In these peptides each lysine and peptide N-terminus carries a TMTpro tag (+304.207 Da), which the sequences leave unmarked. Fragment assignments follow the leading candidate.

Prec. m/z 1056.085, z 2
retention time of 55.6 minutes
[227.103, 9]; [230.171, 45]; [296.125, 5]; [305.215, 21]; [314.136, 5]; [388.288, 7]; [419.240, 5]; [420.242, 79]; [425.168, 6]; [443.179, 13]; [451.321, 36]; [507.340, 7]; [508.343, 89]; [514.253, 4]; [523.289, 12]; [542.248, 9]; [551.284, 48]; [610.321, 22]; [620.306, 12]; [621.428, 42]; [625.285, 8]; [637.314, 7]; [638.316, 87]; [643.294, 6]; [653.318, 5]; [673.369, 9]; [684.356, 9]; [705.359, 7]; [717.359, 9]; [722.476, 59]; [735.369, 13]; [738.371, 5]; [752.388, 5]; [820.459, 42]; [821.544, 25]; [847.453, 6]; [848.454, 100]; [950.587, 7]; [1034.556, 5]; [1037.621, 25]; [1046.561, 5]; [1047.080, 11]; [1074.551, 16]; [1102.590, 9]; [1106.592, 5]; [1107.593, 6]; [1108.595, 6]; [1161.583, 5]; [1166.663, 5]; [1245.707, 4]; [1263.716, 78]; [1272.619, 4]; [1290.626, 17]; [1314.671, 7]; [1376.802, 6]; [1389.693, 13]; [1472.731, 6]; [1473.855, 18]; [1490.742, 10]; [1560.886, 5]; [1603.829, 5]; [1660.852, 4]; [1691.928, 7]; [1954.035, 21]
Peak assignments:
b5: 848.454
y2: 508.343
b3: 638.316
b1: 420.242
y9: 1263.716
y4: 722.476
b2: 551.284
y3: 621.428
a5: 820.459
y1: 451.321
y5: 821.544
y7: 1037.621
a3: 610.321
whole tag: 305.215
y11: 1473.855
b9: 1290.626
b7: 1074.551
int. PESE: 443.179
b10: 1389.693
b4: 735.369
b3-H2O: 620.306
a2: 523.289
prec-H2O^2: 1047.080
b11: 1490.742
int. PE: 227.103
int. PESEV: 542.248
b4-H2O: 717.359
y6: 950.587
y13: 1691.928
int. PESEVT: 643.294
b11-H2O: 1472.731
y10: 1376.802
y12: 1560.886
int. PES-H2O: 296.125
int. PLPESE: 653.318
int. PES: 314.136
b8: 1161.583
a7: 1046.561
b12: 1603.829
y8: 1166.663
y9-H2O: 1245.707
b9-H2O: 1272.619
b13: 1660.852
Possible identities: {"DMSPLPESEVTLGK": 0.99}
PTMs: only the fixed ones
Calculated monoisotopic mass: 2110.1477 Da
Protein match: Microtubule-associated protein 4 (Map4, P27546)
Position in protein: 473-486
Stretches of unproven order: none

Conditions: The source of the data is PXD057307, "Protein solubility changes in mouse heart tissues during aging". Sample origin: Mus musculus. For digestion, trypsin was used. Acquired on Q Exactive HF with HCD.